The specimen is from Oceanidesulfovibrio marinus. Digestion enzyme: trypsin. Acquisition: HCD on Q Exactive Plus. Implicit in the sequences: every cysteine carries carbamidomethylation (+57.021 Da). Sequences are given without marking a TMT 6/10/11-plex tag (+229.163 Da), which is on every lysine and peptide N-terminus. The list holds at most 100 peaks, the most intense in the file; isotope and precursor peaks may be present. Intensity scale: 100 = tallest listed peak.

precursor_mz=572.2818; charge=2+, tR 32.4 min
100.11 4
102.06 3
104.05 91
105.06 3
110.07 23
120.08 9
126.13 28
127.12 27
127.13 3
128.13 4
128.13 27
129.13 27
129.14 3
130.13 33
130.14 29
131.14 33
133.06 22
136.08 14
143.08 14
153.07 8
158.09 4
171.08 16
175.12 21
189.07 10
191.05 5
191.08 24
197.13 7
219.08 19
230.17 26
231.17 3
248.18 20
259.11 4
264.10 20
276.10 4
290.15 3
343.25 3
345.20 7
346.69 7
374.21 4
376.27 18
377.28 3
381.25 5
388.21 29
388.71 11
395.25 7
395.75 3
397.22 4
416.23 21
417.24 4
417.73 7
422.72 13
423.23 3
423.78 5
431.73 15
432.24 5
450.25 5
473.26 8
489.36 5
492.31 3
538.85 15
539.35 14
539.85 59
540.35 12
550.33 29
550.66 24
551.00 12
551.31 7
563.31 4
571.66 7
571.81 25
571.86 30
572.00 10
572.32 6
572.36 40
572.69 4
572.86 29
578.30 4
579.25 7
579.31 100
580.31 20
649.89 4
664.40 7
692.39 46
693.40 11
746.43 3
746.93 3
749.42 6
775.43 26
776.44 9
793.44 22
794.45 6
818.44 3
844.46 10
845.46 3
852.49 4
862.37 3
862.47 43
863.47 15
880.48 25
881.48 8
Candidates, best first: {"DAYLTSMGG": "99%"}
Mods: only the fixed ones
Molecular formula: C46[13C]4H79N10[15N]O17S
Backbone bonds with an ion: 4 of 8
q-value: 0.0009
Observed mass: 1142.549 Da
Order taken from the database: Y3-S6
Interpreted peaks: 104.05 imm M, 105.06 imm M iso1, 126.13 reporter ion, 127.12 reporter ion, 127.13 reporter ion, 128.13 reporter ion, 128.13 reporter ion, 129.13 reporter ion, 129.14 reporter ion, 130.13 reporter ion, 130.14 reporter ion, 131.14 reporter ion, 133.06 y2, 136.08 imm Y, 230.17 tag ion, 231.17 tag ion iso1, 264.10 y3, 276.10 int. SMG, 345.20 b1, 416.23 b2, 417.24 b2 iso1